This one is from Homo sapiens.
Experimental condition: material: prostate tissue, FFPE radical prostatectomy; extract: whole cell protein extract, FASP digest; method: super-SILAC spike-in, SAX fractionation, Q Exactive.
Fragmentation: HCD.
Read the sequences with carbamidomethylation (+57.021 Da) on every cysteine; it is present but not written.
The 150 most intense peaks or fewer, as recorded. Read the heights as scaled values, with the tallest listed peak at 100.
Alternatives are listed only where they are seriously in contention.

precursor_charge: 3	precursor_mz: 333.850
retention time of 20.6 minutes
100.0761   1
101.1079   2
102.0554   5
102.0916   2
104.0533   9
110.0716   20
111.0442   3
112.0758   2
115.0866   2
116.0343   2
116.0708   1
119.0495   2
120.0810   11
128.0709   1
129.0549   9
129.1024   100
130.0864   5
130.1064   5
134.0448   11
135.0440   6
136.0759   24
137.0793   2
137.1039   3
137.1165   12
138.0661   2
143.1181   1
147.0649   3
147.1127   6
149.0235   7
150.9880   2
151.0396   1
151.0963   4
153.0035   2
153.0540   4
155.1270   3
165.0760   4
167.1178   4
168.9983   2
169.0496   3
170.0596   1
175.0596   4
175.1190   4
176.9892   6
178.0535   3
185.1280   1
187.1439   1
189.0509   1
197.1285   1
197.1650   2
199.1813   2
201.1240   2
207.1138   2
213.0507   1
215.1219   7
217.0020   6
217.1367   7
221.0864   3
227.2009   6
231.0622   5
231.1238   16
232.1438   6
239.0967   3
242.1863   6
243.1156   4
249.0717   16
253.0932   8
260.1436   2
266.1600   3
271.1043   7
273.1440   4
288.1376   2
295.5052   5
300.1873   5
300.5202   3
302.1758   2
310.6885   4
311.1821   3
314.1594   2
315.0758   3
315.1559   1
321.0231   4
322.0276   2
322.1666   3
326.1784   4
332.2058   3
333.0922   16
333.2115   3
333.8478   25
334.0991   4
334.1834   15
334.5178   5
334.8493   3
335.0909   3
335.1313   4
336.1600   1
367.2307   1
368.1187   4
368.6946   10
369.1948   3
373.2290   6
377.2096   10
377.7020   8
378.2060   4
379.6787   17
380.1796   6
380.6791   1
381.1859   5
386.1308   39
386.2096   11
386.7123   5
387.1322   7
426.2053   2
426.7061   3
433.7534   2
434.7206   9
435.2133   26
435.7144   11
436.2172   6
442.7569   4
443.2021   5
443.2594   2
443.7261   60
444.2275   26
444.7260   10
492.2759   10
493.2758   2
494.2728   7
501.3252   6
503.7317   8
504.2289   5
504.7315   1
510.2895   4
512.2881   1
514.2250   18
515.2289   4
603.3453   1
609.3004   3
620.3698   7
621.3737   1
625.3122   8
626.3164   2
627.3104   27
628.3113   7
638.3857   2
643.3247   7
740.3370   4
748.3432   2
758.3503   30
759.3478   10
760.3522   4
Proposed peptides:
* IKMLKHDD - high, 99%
PTMs: none
Formula: C43H74N12O13S
Monoisotopic mass: 998.5219 Da
Backbone bonds with an ion: 7 of 7
Source protein: ATPase inhibitor, mitochondrial (ATP5IF1, Q9UII2)
Observed mass: 998.528 Da
Residues the ladder does not order: none
Marked peaks:
101.1079	immonium K
104.0533	immonium M
110.0716	immonium H
116.0343	y1-H2O
134.0448	y1
231.0622	y2-H2O
242.1863	b2
249.0717	y2
314.1594	y5 2+
333.8478	prec 3+
334.1834	prec 3+ iso1
334.5178	prec 3+ iso2
334.8493	prec 3+ iso3
367.2307	b6-H2O 2+
368.1187	y3-H2O
373.2290	b3
379.6787	y6 2+
380.1796	y6 2+ iso1
380.6791	y6 2+ iso2
381.1859	KHD internal
386.1308	y3
387.1322	y3 iso1
433.7534	b7 2+
434.7206	y7-H2O 2+
435.2133	y7-NH3 2+
435.7144	y7-NH3 2+ iso1
436.2172	y7-NH3 2+ iso2
443.7261	y7 2+
444.2275	y7 2+ iso1
444.7260	y7 2+ iso2
494.2728	LKHD internal
501.3252	KMLK internal
510.2895	MLKH internal
514.2250	y4
515.2289	y4 iso1
609.3004	y5-H2O
627.3104	y5
628.3113	y5 iso1
740.3370	y6-H2O
758.3503	y6
759.3478	y6 iso1
760.3522	y6 iso2